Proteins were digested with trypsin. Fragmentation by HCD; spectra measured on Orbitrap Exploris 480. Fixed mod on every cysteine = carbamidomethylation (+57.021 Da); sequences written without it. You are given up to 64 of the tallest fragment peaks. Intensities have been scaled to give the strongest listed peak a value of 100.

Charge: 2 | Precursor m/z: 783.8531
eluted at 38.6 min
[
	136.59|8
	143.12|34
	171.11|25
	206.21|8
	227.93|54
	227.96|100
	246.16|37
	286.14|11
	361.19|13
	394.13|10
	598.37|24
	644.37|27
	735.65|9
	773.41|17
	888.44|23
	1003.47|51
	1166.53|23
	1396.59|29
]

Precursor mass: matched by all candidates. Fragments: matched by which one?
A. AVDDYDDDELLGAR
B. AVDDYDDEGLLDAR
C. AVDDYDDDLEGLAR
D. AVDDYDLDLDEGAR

B (AVDDYDDEGLLDAR).

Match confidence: secure, 99%
Fragment ions: [(246.16, "y2"), (361.19, "y3"), (644.37, "y6"), (773.41, "y7"), (888.44, "y8"), (1003.47, "y9"), (1166.53, "y10"), (1396.59, "y12"), (171.11, "b2"), (286.14, "b3"), (143.12, "a2")]